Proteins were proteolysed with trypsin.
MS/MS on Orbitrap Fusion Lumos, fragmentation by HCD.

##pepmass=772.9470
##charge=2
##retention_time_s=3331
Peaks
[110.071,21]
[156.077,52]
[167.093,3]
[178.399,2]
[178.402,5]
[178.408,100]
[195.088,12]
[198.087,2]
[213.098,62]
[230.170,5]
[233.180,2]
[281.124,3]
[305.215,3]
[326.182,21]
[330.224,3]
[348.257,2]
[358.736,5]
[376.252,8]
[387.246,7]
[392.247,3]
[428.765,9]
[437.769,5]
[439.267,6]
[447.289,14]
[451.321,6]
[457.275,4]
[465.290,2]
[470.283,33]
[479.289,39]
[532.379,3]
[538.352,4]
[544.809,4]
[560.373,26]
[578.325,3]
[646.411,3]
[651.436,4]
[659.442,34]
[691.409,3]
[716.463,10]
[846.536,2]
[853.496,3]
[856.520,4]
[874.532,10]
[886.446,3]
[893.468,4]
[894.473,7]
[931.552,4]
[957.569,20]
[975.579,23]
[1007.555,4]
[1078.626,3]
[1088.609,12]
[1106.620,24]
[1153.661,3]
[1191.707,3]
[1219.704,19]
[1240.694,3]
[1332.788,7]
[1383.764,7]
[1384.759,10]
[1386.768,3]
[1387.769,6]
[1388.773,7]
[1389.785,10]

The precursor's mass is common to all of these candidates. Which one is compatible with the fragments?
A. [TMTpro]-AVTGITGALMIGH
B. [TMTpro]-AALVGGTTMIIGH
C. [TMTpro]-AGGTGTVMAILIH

Selected: B, [TMTpro]-AALVGGTTMIIGH. b and y ions with a match: 8 for A, 15 for B and 3 for C.

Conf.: 0.99
Peaks accounted for: 213.098 = y2, 156.077 = y1, 659.442 = b4, 560.373 = b3, 1106.620 = b9, 975.579 = b8, 326.182 = y3, 110.071 = imm H, 957.569 = b8-18, 1219.704 = b10, 447.289 = b2, 195.088 = y2-18, 1088.609 = b9-18, 716.463 = b5, 874.532 = b7, 376.252 = b1, 1332.788 = b11, 439.267 = y4, 856.520 = b7-18, 305.215 = whole tag, 886.446 = y9, 1191.707 = a10, 1078.626 = a9, 532.379 = a3, 846.536 = a7, 348.257 = a1